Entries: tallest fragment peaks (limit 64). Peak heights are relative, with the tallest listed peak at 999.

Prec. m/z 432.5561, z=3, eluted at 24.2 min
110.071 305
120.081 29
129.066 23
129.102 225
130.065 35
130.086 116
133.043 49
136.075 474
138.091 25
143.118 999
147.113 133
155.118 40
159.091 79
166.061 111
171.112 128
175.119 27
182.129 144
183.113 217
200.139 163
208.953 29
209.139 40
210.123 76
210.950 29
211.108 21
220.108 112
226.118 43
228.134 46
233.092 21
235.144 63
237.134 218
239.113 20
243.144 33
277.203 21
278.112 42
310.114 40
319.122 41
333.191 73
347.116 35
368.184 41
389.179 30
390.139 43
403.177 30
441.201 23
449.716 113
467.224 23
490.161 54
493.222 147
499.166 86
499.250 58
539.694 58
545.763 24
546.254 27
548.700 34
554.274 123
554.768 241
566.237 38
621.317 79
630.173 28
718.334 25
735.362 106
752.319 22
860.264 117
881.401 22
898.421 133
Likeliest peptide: GLQVYNKC[Carbamidomethyl]WK
Reliability: 99%
Molecular formula: C59H90N16O15S | Precursor error: -2.1 ppm | Cleavages seen: 8 of 9 | Protein match: CD59 glycoprotein (CD59, P13987) | Protein positions: 57-66 | Organism: Homo sapiens
Fragment matches: y1 147.113, y2 333.191, y3 493.222, y4 621.317, y5 735.362, y5++ 368.184, y6 898.421, y6++ 449.716, y7++ 499.250, b2 171.112, y1-H2O 129.102, y1-NH3 130.086, y5-NH3 718.334, y6-NH3 881.401, y6-NH3++ 441.201, y8-NH3++ 554.768, a2 143.118, int QV-CO 200.139, int QV 228.134, int NK 243.144, int YN 278.112, int C[Carbamidomethyl]W-CO 319.122, int C[Carbamidomethyl]W 347.116, int NKC[Carbamidomethyl] 403.177, int YNKC[Carbamidomethyl] 566.237, immonium C(cam) 133.043, immonium Y 136.075, immonium W 159.091

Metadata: Source organism: Homo sapiens. Sample conditions: material: urine; clinical group: healthy; extract: protein fraction (ultrafiltration retentate, digested); fraction: fraction 7-9; method: LC-MS/MS, Q Exactive. Fragmentation technique: HCD.